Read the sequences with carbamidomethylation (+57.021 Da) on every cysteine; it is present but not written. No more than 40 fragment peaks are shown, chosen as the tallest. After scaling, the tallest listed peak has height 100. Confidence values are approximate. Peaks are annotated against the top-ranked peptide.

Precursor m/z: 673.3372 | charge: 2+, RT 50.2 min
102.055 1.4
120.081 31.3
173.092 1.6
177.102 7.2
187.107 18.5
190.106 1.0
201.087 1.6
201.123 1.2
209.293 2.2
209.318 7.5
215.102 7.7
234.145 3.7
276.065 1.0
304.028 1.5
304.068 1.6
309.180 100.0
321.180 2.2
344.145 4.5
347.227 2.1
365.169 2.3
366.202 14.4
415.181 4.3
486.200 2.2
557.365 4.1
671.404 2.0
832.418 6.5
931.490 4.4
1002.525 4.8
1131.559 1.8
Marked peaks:
234.145,y2
347.227,y3
557.365,y5
832.418,y7
931.490,y8
1002.525,y9
1131.559,y10
215.102,b2
344.145,b3
415.181,b4
187.107,a2
486.200,internal-CN(+0.98)PI
102.055,imm(E)
Best candidate: DVEAVCN(+0.98)PIISK (98%)
Formula: C57H96N14O21S | Theoretical neutral mass: 1344.6595 Da | Intensity explained: 27% | Cleavages seen: 7 of 11 | Organism: Toxoplasma gondii | Neutral mass: 1344.660 Da | Residues whose order the peaks leave open: D1-V2, C6-N7, P8-I9, S11-K12

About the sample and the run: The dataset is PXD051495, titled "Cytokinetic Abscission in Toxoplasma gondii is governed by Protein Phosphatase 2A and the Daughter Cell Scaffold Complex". In terms of species, the sample is from Toxoplasma gondii. Proteolysis: trypsin. For these measurements the instrument was Q Exactive HF.